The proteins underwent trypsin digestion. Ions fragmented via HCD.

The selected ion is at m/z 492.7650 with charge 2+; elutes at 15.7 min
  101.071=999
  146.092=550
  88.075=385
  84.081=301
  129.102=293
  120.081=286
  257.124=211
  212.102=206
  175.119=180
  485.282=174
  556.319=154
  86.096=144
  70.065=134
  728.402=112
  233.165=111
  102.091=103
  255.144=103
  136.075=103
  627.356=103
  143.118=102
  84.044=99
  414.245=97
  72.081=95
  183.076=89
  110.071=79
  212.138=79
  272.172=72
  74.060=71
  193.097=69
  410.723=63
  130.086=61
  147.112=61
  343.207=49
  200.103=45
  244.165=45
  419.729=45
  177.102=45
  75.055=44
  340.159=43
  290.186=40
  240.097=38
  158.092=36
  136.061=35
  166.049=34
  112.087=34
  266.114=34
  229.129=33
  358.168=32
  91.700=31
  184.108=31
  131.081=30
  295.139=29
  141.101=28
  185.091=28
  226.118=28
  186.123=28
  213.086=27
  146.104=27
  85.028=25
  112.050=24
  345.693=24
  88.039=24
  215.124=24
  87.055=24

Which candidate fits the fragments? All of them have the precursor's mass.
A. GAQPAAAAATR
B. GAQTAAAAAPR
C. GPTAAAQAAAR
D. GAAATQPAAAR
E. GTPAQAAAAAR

It is B, GAQTAAAAAPR. Number of matched b and y ions: 3 for A, 10 for B, 1 for C, 3 for D and 1 for E.

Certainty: secure
Identified fragments: 70.065 immonium P; 74.060 immonium T; 84.044 immonium Q-NH3; 101.071 a2; 112.087 immonium R-NH3; 158.092 y1-NH3; 175.119 y1; 229.129 a3; 240.097 b3-NH3; 255.144 y2-NH3; 257.124 b3; 272.172 y2; 340.159 b4-H2O; 343.207 y3; 358.168 b4; 414.245 y4; 419.729 y9-H2O²⁺; 485.282 y5; 556.319 y6; 627.356 y7; 728.402 y8